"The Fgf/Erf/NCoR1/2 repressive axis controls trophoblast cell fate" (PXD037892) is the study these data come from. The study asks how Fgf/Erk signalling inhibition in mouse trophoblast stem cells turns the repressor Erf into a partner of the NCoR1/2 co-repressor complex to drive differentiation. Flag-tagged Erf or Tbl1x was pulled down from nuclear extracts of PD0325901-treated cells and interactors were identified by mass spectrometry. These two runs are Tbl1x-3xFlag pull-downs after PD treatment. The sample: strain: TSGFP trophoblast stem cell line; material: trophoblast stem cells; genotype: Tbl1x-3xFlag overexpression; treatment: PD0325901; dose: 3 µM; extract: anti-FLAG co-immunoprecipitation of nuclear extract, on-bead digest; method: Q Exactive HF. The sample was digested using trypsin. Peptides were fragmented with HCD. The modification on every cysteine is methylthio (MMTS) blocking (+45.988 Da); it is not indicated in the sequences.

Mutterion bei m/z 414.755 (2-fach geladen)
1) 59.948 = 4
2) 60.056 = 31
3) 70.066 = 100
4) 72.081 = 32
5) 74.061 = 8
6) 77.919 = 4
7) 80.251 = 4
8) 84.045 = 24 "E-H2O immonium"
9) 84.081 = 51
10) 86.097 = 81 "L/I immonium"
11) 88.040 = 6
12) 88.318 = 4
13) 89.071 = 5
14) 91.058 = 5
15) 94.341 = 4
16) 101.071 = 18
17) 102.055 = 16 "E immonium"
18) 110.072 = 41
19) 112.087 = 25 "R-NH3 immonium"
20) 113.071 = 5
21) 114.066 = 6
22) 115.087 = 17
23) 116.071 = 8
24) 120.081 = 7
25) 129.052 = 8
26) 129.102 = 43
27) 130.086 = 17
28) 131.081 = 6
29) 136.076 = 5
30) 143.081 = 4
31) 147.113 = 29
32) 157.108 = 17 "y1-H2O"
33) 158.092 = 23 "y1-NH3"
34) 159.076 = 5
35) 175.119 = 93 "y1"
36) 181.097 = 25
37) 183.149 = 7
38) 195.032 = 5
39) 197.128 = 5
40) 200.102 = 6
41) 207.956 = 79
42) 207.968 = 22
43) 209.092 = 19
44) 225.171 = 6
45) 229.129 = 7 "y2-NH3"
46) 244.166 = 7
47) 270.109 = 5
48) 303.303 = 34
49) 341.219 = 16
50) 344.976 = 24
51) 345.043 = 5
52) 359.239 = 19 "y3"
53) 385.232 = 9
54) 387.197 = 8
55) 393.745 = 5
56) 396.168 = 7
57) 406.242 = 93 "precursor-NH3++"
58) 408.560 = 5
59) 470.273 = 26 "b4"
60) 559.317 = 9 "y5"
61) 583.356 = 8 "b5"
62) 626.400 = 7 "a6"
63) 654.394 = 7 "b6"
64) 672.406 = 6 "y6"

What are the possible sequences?
RLAELAR - strong, 95%